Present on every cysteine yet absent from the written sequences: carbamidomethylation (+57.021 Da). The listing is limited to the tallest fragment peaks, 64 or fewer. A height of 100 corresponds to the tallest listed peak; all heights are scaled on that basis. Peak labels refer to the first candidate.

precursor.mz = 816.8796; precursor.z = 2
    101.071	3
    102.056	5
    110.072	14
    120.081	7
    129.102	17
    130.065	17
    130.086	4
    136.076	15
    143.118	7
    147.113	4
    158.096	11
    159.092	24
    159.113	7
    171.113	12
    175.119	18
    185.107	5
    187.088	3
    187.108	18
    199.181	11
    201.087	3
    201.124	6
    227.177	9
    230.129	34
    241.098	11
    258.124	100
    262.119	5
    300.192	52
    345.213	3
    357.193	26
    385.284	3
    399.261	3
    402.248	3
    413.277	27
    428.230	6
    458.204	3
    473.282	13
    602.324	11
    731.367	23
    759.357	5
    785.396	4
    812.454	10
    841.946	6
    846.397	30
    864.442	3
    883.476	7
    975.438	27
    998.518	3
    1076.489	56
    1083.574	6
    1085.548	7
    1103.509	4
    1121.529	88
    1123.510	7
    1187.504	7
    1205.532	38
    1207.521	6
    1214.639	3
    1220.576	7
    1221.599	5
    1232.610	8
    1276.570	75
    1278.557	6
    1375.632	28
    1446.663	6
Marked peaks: y1 175.119 | y3 402.248 | y4 473.282 | y5 602.324 | y6 731.367 | y7 846.397 | y8 975.438 | y9 1076.489 | y10 1205.532 | y11 1276.570 | y12 1375.632 | y13 1446.663 | b2 258.124 | b3 357.193 | b4 428.230 | a2 230.129 | internal AV-CO 143.118 | internal AV 171.113 | internal AE 201.087 | imm E 102.056 | imm W 159.092
Proposed sequence: WAVAETEDEEANLR
Certainty: 99%
Modifications: none
Molecular formula: C69H105N19O27
Error: +1.2 ppm

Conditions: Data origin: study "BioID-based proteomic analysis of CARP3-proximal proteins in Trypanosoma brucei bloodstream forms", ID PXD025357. Organism: Trypanosoma brucei. Sample conditions: material: cells; time: bloodstream form. Digestion enzyme: trypsin. Spectrometer: Q Exactive. Processing: isotope clusters collapsed and converted to charge 1; other peaks left as measured.